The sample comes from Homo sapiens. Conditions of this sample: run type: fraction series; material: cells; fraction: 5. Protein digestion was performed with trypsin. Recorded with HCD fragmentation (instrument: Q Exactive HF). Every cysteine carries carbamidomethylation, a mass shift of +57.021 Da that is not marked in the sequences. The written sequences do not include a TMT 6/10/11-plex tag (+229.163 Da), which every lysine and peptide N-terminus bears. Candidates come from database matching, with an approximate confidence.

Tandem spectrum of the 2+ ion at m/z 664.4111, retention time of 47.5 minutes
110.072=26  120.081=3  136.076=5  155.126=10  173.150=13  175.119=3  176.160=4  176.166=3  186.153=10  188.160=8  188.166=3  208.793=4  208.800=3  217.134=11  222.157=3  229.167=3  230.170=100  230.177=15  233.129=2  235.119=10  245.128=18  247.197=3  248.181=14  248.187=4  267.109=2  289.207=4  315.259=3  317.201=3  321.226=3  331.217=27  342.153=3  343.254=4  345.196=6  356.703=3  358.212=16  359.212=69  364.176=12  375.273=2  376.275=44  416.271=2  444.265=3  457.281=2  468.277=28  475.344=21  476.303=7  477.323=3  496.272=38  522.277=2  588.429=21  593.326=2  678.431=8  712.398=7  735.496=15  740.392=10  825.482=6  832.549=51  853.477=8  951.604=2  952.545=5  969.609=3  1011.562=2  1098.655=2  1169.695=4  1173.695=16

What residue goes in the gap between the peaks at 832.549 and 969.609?
Observed difference: 137.060. Matching residue: histidine (H). Residue mass: 137.059.

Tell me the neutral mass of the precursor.
With 1.00728 as the proton mass, (m/z − 1.00728) × 2 = 1326.808 Da.

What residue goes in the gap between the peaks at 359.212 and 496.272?
A gap of 137.060 fits histidine (H), residue mass 137.059.

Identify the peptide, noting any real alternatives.
EHPFLVK (99%)

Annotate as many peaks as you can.
110.07 Imm-H | 120.08 Imm-F | 217.13 PF-28 internal | 230.17 intact tag | 235.12 HP internal | 245.13 PF internal | 331.22 a1 | 358.21 PFL internal | 359.21 b1 | 376.28 y1 | 457.28 PFLV internal | 468.28 a2 | 475.34 y2 | 496.27 b2 | 588.43 y3 | 593.33 b3 | 712.40 a4 | 735.50 y4 | 740.39 b4 | 825.48 a5 | 832.55 y5 | 853.48 b5 | 952.55 b6 | 969.61 y6

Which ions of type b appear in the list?
b1, b2, b3, b4, b5 and b6.